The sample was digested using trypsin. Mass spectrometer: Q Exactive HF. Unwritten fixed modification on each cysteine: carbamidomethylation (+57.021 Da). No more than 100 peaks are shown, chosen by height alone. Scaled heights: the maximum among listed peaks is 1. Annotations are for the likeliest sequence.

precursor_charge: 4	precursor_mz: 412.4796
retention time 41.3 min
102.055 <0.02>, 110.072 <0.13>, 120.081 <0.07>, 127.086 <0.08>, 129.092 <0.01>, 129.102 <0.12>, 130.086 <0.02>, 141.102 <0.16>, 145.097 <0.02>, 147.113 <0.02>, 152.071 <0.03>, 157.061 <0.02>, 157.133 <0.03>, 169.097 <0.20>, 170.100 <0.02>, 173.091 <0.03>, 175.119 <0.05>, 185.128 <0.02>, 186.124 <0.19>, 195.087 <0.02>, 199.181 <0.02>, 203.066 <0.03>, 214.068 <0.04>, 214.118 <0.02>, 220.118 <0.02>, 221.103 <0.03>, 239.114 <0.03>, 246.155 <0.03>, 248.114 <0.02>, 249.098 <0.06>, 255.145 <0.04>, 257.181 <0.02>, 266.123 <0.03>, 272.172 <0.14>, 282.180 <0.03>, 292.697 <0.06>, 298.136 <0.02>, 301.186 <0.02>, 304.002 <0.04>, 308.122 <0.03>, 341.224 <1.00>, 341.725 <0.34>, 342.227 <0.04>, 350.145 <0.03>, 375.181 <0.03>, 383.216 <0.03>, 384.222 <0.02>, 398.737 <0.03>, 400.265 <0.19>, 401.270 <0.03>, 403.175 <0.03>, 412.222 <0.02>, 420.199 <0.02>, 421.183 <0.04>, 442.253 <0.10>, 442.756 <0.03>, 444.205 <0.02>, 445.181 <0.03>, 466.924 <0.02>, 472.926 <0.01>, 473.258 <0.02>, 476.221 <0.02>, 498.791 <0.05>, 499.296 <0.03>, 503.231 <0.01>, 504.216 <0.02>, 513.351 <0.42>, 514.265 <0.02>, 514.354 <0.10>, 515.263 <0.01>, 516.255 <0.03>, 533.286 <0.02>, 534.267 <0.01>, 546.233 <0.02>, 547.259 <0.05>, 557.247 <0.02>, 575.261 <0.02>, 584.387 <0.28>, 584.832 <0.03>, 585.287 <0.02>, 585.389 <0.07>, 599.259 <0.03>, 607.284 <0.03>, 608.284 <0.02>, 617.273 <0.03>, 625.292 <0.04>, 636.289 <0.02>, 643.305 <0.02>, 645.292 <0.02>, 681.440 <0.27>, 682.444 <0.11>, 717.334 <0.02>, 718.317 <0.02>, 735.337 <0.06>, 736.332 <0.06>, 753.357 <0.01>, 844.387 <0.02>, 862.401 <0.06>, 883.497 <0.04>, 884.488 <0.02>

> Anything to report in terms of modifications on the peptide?
No, none.

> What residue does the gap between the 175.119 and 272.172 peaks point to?
It works out to 97.053, which fits proline (P) (residue mass 97.053).

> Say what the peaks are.
y1+ +R	175.119
y2+ +P	272.172
y3+ +K	400.265
y4+ +I	513.351
y4++	257.181
y5+ +A	584.387
y5++	292.697
y6+ +P	681.440
y6++	341.224
y7++ +D	398.737
y8+ +S	883.497
y8++	442.253
y9++ +L	498.791
y11++ +TA	584.832
b2+ +NV	214.118
y2-NH3+	255.145
a2+	186.124
PA-CO internal	141.102
TA-CO internal	145.097
AL-CO internal	157.133
PA internal	169.097
TA internal	173.091
AL internal	185.128
SD internal	203.066
HT-H2O internal	221.103
HT internal	239.114
QH internal	266.123
PAI internal	282.180
immonium H	110.072
PA internal isotope	170.100
y6++ isotope	341.725
y6++ 2nd isotope	342.227
y3+ isotope	401.270
y8++ isotope	442.756
y9++ isotope	499.296
y4+ isotope	514.354
y5+ isotope	585.389
y6+ isotope	682.444

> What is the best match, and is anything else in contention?
NVQHTALSDPAIKPR (near certain, 99%)